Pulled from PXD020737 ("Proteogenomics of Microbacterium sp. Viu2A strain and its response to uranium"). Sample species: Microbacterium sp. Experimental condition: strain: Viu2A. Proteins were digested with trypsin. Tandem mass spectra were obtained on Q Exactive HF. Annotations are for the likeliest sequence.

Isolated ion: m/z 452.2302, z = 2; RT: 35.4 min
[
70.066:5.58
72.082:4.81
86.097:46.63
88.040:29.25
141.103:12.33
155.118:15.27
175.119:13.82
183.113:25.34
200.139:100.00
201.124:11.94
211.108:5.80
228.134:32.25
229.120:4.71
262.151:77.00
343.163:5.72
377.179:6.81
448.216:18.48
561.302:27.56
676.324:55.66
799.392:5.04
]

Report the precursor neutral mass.
A neutral mass of 902.446 Da follows from (m/z − 1.00728) × 2.

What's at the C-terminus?
R, arginine.

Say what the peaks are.
- y1 +R, 175.12
- y2 +S, 262.15
- y3 +D, 377.18
- y4 +A, 448.22
- y5 +I, 561.30
- y6 +D, 676.32
- b2 +NL, 228.13
- b3 +D, 343.16
- b2-NH3, 211.11
- a2, 200.14
- internal LD-CO, 201.12
- internal LD, 229.12
- L/I immonium, 86.10
- D immonium, 88.04

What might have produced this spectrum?
1. NLDIADSR (confidence 99%)

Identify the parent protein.
Argininosuccinate synthase (argG, A0A147F572, Microbacterium testaceum), residues 410 to 417 (other genes whose proteins hold it: 1).

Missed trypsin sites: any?
Missed cleavages: none.

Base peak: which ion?
m/z: 200.139 | Ion: a2 | Description: the first 2 residues (NL), charge 1+, minus CO